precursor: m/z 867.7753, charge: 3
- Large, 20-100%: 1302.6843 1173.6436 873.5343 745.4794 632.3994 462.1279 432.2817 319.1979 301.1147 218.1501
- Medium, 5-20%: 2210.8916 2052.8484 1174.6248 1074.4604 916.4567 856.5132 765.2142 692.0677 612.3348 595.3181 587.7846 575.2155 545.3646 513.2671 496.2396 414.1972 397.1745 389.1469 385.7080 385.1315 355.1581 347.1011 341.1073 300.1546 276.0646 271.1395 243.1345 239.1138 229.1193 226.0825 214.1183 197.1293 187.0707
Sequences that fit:
- VNGELVDAC[+57.0215]DLIENDAQLSIITAK 99%
Modified residues: carbamidomethylation on C9
Chemical formula: C110H185N29O41S
Calculated monoisotopic mass: 2600.3003 Da
Share of listed intensity explained: 77%
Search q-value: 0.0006
Residues whose order the peaks leave open: V1-N2, E4-L5, D7-I12, N14-A16, A23-K24
Fragment assignments:
- y_2, 218.1501
- y_3, 319.1979
- y_4, 432.2817
- y_5, 545.3646
- y_6, 632.3994
- y_7, 745.4794
- y_8, 873.5343
- y_11, 1173.6436
- y_12, 1302.6843
- b_2, 214.1183
- b_3, 271.1395
- b_5, 513.2671
- b_6, 612.3348
- y_8-NH3, 856.5132
- b_5-NH3, 496.2396
- internal GE, 187.0707
- internal DL, 229.1193
- internal EL, 243.1345
- internal C[+57.0215]D, 276.0646
- internal GEL, 300.1546
- internal NGE, 301.1147
- internal DAC[+57.0215], 347.1011
- internal C[+57.0215]DL, 389.1469
- internal NGEL, 414.1972
- internal DAC[+57.0215]D, 462.1279

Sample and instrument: Sample details: organism: Bacillus sp. Protease: trypsin.